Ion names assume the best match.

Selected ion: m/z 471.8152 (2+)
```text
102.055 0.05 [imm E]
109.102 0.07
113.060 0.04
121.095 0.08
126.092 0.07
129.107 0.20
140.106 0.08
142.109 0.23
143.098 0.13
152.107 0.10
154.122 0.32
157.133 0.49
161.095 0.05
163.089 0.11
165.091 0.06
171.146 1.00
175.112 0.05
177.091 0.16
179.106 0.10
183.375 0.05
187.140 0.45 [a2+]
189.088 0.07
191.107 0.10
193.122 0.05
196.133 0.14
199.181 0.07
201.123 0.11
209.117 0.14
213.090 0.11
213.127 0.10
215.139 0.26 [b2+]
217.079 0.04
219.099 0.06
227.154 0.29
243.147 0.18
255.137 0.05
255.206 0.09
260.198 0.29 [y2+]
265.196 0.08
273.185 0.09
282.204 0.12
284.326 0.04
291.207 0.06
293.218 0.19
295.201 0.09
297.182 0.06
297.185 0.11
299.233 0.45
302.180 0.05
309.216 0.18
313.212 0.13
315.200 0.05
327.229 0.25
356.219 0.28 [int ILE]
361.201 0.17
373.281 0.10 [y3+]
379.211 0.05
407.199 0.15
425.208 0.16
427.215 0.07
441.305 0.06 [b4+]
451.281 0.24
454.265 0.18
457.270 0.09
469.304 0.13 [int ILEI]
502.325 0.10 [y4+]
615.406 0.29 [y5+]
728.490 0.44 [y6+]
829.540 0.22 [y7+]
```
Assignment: LTILEILK
P(correct): 35%
Alternative assignments: ITILELLK - 30%; LTLIELLK - 30%
The I/L forms fit the peaks equally well.
Observed mass: 941.616 Da

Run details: Digestion protease: trypsin.